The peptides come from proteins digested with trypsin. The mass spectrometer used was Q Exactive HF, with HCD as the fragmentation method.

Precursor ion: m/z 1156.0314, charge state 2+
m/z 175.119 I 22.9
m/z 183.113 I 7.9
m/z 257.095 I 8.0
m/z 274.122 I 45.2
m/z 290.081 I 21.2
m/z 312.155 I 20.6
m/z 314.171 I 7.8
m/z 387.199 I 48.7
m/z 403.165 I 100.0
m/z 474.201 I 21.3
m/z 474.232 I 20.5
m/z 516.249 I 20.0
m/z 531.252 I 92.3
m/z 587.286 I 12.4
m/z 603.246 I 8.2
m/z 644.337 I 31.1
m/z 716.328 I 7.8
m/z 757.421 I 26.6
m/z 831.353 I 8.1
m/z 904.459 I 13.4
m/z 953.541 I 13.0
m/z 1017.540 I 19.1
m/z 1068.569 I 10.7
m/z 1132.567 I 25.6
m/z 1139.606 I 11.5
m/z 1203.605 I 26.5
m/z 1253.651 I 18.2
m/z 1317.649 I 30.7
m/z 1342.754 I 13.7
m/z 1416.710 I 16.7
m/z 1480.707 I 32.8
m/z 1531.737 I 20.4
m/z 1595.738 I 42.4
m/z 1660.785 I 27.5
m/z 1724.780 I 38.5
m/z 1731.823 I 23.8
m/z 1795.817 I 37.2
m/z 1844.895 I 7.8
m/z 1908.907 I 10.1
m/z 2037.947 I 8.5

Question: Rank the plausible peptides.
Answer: LC[Carbamidomethyl]ELAEDYNADLM[Oxidation]LLGSPDR [99%]

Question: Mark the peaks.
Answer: 403.165 [b_3] | 531.252 [y_5] | 387.199 [y_3] | 274.122 [b_2] | 1595.738 [y_14] | 1724.780 [y_15] | 1795.817 [y_16] | 1480.707 [y_13] | 644.337 [y_6] | 1317.649 [y_12] | 1660.785 [y_15-CH4SO] | 757.421 [y_7] | 1203.605 [y_11] | 1132.567 [y_10] | 1731.823 [y_16-CH4SO] | 175.119 [y_1] | 474.201 [int(C[Carbamidomethyl]ELA)] | 290.081 [int(C[Carbamidomethyl]E)] | 474.232 [y_4] | 1531.737 [y_14-CH4SO] | 516.249 [b_4] | 1017.540 [y_9] | 1253.651 [y_12-CH4SO] | 1416.710 [y_13-CH4SO] | 904.459 [y_8] | 953.541 [y_9-CH4SO] | 587.286 [b_5] | 1139.606 [y_11-CH4SO] | 1068.569 [y_10-CH4SO] | 1908.907 [y_17] | 2037.947 [y_18] | 831.353 [b_7] | 314.171 [int(ELA)] | 716.328 [b_6] | 1844.895 [y_17-CH4SO]

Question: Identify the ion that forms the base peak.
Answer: Assignment for m/z 403.165: b_3, i.e. the first 3 residues (LCE), charge 1+.

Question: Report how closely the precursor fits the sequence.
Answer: We calculate m/z 1156.0327, so the error is -1.1 ppm.

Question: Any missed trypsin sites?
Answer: No missed sites.